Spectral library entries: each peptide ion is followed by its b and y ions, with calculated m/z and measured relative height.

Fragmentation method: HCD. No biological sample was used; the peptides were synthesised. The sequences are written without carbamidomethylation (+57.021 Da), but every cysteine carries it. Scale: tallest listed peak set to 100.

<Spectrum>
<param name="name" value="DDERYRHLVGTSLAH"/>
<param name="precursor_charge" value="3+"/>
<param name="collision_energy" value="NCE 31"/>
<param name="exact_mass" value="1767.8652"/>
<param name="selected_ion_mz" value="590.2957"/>
<m_z>156.077 227.114 418.188 467.759 543.260 585.299 592.794 671.829 684.367 715.345 771.887 797.452 807.405 835.369</m_z>
<RelativeIntensity>100 15 2 2 2 11 2 2 3 12 30 1 78 1</RelativeIntensity>
<annotation>"y1" "y2" "b6^2" "y9^2" "b8^2" "y6" "b9^2" "b11^2" "y7" "b12^2" "b13^2" "y8" "b14^2" "b6"</annotation>
</Spectrum>

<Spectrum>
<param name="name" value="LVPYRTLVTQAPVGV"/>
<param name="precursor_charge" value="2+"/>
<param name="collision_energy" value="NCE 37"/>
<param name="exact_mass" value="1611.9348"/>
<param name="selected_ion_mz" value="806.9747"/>
<m_z>118.086 175.108 213.160 274.176 310.213 371.229 442.266 570.325 586.345 629.377 730.425 843.509 942.577 984.572 1043.625 1140.674 1171.683 1242.720 1400.790</m_z>
<RelativeIntensity>3 10 19 17 1 100 21 1 3 6 24 11 16 1 9 1 30 42 29</RelativeIntensity>
<annotation>"y1" "y2" "b2" "y3" "b3" "y4" "y5" "y6" "b10^2" "b5" "b6" "b7" "b8" "y10" "b9" "y11" "b10" "b11" "y13"</annotation>
</Spectrum>

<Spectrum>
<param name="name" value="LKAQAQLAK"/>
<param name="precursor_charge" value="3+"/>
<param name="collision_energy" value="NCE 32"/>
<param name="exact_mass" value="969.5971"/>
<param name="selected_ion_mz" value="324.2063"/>
<m_z>147.113 218.150 242.186 313.223 331.234 429.264 441.282 459.293 512.319 530.330 640.378 729.425</m_z>
<RelativeIntensity>100 69 15 10 33 4 11 5 5 15 5 7</RelativeIntensity>
<annotation>"y1" "y2" "b2" "b3" "y3" "y8^2" "b4" "y4" "b5" "y5" "b6" "y7"</annotation>
</Spectrum>

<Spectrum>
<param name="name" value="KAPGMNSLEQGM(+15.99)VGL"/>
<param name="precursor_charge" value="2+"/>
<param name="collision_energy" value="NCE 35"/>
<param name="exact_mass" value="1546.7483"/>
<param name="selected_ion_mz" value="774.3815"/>
<m_z>132.102 189.123 200.139 288.192 297.192 343.668 354.214 400.210 435.227 464.731 485.254 492.249 528.761 557.271 599.297 620.307 630.789 680.323 686.329 799.413 928.456 1056.514 1113.536 1260.571 1348.624</m_z>
<RelativeIntensity>25 64 61 52 2 7 5 2 9 14 16 7 16 100 18 5 18 2 18 48 61 23 59 20 5</RelativeIntensity>
<annotation>"y1" "y2" "b2" "y3" "b3" "b7^2" "b4" "b8^2" "y4" "b9^2" "b5" "y5" "b10^2" "b11^2" "b6" "y6" "b12^2" "b13^2" "b7" "b8" "b9" "b10" "b11" "b12" "y13"</annotation>
</Spectrum>